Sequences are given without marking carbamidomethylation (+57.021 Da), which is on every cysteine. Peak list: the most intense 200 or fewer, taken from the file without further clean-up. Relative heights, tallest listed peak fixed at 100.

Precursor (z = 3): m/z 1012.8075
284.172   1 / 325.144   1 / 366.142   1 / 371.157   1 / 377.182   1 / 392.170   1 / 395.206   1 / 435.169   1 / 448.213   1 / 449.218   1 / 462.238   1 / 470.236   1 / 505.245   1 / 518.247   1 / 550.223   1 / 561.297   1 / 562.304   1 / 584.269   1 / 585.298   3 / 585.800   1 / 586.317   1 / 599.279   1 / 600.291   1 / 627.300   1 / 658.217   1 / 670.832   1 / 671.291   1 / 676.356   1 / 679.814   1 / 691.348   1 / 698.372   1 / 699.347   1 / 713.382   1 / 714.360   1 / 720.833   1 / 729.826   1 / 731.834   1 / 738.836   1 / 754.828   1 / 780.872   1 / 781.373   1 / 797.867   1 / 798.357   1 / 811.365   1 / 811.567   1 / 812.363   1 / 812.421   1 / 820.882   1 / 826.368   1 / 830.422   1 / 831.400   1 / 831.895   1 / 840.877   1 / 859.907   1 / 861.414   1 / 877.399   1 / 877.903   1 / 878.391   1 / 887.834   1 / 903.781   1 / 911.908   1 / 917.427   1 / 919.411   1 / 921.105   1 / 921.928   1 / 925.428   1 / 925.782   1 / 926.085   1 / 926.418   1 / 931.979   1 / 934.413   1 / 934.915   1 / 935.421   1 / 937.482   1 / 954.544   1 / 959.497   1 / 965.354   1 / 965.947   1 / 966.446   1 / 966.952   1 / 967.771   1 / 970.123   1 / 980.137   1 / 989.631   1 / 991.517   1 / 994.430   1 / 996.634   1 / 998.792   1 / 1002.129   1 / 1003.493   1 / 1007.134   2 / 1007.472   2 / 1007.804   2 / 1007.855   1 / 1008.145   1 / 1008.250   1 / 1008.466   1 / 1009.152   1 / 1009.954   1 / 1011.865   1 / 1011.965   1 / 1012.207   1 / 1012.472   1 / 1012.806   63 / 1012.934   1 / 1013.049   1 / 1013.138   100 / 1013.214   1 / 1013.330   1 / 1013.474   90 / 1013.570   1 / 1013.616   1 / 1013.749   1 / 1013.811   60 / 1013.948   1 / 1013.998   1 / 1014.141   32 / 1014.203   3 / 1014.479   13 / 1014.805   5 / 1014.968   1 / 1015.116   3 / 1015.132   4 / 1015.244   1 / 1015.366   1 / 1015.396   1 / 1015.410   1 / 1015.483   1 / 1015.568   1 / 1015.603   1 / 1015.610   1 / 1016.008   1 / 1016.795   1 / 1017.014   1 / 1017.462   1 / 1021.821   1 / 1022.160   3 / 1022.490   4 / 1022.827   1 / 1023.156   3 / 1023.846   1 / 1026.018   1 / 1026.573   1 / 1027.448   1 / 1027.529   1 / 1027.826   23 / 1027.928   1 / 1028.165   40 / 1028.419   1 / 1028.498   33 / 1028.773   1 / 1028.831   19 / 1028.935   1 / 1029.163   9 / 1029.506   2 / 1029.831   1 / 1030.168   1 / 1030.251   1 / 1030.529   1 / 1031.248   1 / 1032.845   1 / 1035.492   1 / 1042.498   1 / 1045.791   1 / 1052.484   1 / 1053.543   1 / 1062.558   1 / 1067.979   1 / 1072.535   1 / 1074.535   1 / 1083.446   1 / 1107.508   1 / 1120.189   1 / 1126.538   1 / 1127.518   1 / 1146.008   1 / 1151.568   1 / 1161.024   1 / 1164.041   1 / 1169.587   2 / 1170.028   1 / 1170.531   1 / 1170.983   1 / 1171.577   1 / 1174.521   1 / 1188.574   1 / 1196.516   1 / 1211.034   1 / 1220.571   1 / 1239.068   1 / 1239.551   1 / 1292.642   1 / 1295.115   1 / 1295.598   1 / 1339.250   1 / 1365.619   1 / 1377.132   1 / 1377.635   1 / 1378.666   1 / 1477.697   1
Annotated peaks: y2 +HK at 284.172, y4 +GE at 470.236, y5 +E at 599.279, y10 at 1072.535, y11 +P at 1169.587, y11(2+) at 585.298, y13(2+) +GN at 670.832, y14(2+) +G at 699.347, y15(2+) +Y at 780.872, y16(2+) +T at 831.400, y17(2+) +G at 859.907, y18(2+) +D at 917.427, y19(2+) +P at 965.947, y22(2+) +SSF at 1126.538, y23(2+) +S at 1170.028, y25(2+) +IH at 1295.115, b3 +YVN at 377.182, b4 +A at 448.213, b5 +I at 561.297, b6 +H at 698.372, b14(2+) at 738.836, b17(2+) +YGG at 877.399, b18(2+) +N at 934.413, b27(2+) at 1377.132, y3-18 at 395.206, y11-18 at 1151.568, y23-18(2+) at 1161.024, b13-17(2+) at 679.814, b14-18(2+) at 729.826, b15-18(2+) at 811.365, b18-18(2+) at 925.428, b24-17(2+) at 1211.034, precursor-17(3+) at 1007.134, precursor(3+) at 1012.806, int(PDGT) at 371.157, b4 isotope at 449.218, b5 isotope at 562.304, y11(2+) isotope at 585.800, y16(2+) isotope at 831.895, b17(2+) isotope at 877.903, b18(2+) isotope at 934.915, b18(2+) 2nd isotope at 935.421, y19(2+) isotope at 966.446, y19(2+) 2nd isotope at 966.952, precursor-17(3+) isotope at 1007.472, precursor-17(3+) 2nd isotope at 1007.804, precursor-17(3+) 3rd isotope at 1008.145, precursor(3+) isotope at 1013.138, precursor(3+) 2nd isotope at 1013.474, y23(2+) isotope at 1170.531, b27(2+) isotope at 1377.635
Best candidate: YVNAIHSSSFPDGTYGGNPGGFVIEGEHK (0.99)
Molecular formula: C136H194N36O44
Calculated monoisotopic mass: 3035.4050 Da
Bonds covered: 18 of 28
Precursor neutral mass: 3035.401 Da

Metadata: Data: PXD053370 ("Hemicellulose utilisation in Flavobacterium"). The sample under study is from Flavobacterium sp. F52. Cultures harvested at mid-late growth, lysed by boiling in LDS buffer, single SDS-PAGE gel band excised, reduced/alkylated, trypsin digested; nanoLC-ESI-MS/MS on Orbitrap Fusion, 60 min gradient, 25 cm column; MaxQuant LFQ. Experimental condition: strain: DSM2064 (UW101); material: whole cells; medium: minimal A medium with xyloglucan. Proteins were proteolysed with trypsin. Measured on Orbitrap Fusion.